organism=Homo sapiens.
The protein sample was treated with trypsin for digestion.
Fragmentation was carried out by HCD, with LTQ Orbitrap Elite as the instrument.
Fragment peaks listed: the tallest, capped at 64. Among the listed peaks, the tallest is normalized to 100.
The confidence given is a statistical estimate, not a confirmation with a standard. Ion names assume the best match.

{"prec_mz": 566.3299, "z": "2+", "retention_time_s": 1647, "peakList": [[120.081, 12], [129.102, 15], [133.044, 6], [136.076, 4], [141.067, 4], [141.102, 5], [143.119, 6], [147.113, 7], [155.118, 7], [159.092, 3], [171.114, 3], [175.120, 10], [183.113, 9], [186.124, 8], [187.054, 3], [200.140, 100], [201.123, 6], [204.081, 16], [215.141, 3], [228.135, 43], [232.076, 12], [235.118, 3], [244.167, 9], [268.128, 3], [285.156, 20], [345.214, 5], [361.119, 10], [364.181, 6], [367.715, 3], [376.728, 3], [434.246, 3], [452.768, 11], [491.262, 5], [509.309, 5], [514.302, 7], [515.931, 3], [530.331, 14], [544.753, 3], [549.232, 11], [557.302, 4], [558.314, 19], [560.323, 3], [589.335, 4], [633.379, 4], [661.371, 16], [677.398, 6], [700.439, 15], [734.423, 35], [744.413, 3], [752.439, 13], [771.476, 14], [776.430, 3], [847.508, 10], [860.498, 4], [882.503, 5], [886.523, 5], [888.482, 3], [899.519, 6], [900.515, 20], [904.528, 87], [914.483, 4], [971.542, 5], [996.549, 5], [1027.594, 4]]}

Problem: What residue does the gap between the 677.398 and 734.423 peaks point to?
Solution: Observed 57.025, residue mass 57.021, matched to glycine (G).

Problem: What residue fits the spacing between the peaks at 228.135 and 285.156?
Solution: Delta = 57.021; match: glycine (G) (residue mass 57.021).

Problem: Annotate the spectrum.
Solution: 147.113 (y1 +K) | 244.167 (y2 +P) | 345.214 (y3 +T) | 530.331 (y4 +K[+57.0215]) | 677.398 (y5 +F) | 734.423 (y6 +G) | 367.715 (y6++) | 847.508 (y7 +L) | 904.528 (y8 +G) | 452.768 (y8++) | 509.309 (y9++ +I) | 228.135 (b2 +NI) | 285.156 (b3 +G) | 129.102 (y1-H2O) | 886.523 (y8-H2O) | 268.128 (b3-NH3) | 200.140 (a2) | 143.119 (int. IG-CO) | 171.114 (int. IG) | 491.262 (int. GFK[+57.0215]T) | 120.081 (Imm-F)

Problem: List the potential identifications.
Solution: NIGLGFK[+57.0215]TPK
Estimated probability: 0.90
Close rivals: -

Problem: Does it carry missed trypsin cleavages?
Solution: Missed cleavages: none.

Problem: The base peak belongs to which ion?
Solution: m/z: 200.140 | Ion: a2 | Description: the first 2 residues (NI), charge 1+, minus CO